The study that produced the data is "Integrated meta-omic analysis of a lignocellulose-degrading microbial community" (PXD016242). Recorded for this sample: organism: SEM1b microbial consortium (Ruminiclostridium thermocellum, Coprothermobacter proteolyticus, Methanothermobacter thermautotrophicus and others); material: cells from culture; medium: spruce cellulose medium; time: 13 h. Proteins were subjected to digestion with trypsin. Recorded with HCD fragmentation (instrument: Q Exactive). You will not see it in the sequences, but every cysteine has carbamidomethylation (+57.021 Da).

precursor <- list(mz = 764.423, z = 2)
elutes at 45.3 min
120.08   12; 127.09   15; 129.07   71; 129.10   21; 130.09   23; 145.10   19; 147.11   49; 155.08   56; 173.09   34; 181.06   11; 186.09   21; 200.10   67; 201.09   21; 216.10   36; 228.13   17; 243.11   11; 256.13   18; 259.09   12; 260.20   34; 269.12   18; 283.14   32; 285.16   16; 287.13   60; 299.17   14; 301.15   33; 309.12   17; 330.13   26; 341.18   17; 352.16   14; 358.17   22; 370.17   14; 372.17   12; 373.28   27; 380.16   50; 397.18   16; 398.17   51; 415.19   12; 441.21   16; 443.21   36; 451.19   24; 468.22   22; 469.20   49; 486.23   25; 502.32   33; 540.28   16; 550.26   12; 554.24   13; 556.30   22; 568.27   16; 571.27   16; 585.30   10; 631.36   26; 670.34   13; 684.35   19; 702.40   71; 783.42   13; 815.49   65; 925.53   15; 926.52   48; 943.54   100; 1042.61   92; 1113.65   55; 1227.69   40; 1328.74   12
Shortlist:
* GAATNAVQIAEELIK, 0.99
Elemental formula: C66H114N18O23 | Monoisotopic mass: 1526.8304 Da | Backbone bonds with an ion: 13 of 14 | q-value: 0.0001 | Organism: Acetivibrio thermocellus | Stretches of unproven order: G1-A2
Annotated peaks:
* 147.11 = y1
* 260.20 = y2
* 373.28 = y3
* 502.32 = y4
* 631.36 = y5
* 702.40 = y6
* 815.49 = y7
* 943.54 = y8
* 1042.61 = y9
* 1113.65 = y10
* 1227.69 = y11
* 1328.74 = y12
* 129.07 = b2
* 200.10 = b3
* 301.15 = b4
* 415.19 = b5
* 486.23 = b6
* 585.30 = b7
* 129.10 = y1-18
* 130.09 = y1-17
* 925.53 = y8-18
* 926.52 = y8-17
* 283.14 = b4-18
* 397.18 = b5-18
* 398.17 = b5-17
* 468.22 = b6-18
* 469.20 = b6-17
* 568.27 = b7-17
* 145.10 = int AT-28
* 155.08 = int AT-18
* 173.09 = int AT
* 186.09 = int NA
* 201.09 = int AE
* 216.10 = int TN
* 228.13 = int VQ
* 259.09 = int EE
* 269.12 = int ATN-18
* 285.16 = int NAV
* 287.13 = int ATN
* 299.17 = int AVQ
* 330.13 = int AEE
* 358.17 = int AATN
* 372.17 = int EEL
* 443.21 = int IAEE